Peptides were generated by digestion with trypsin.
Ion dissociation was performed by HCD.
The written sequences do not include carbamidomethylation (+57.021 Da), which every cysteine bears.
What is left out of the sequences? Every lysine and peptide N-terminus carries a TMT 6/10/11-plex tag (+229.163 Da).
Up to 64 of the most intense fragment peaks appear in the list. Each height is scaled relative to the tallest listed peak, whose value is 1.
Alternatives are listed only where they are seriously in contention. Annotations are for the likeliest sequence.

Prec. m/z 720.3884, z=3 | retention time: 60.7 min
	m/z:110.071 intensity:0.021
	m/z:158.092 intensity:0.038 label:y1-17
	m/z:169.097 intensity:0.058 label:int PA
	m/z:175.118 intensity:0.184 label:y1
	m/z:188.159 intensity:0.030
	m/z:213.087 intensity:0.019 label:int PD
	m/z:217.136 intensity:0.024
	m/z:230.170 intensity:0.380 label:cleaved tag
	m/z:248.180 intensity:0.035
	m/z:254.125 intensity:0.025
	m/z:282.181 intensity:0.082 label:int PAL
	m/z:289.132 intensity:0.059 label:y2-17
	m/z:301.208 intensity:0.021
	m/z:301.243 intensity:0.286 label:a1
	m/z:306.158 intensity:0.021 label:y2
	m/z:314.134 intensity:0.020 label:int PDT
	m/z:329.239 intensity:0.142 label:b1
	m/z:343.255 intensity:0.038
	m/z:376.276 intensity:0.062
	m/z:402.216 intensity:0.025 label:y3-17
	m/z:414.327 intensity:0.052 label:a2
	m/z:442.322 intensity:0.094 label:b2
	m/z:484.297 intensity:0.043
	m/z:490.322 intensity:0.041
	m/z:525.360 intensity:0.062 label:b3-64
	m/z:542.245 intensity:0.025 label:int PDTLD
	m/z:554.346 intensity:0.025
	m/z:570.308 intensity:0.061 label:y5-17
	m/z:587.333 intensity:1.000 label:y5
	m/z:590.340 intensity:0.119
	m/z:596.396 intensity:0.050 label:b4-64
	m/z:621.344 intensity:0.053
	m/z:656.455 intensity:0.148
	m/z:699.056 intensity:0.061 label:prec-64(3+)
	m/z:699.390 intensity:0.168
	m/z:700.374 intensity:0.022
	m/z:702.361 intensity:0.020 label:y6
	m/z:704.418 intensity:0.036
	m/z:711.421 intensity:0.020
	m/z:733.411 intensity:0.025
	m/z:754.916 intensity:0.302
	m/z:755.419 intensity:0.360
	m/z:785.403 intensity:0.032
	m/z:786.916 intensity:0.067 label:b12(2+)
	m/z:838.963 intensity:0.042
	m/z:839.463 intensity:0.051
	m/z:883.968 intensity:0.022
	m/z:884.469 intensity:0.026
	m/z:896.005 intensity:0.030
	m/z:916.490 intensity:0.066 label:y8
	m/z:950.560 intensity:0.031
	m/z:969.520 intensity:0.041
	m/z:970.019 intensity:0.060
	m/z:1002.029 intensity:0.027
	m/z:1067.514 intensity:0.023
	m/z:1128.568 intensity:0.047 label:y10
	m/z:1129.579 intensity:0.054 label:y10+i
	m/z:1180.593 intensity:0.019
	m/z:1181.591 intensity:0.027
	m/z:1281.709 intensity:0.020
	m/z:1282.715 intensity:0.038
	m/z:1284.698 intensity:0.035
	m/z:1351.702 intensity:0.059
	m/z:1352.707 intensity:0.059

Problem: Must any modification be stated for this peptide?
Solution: Yes, the peptide carries oxidation on M3.

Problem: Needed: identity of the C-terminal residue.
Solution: Arginine, R.

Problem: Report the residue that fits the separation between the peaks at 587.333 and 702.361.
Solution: The gap equals 115.028 and corresponds to aspartate (D), which has a residue mass of 115.027.

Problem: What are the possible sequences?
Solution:
- VLM[Oxidation]ATNRPDTLDPALMR, probability 0.99

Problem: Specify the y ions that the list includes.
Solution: y1, y2, y5, y6, y8 and y10.

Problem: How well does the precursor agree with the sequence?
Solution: Using the theoretical m/z of 720.3887, one obtains an error of -0.4 ppm.

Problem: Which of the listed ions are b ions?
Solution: b1, b2 and b12.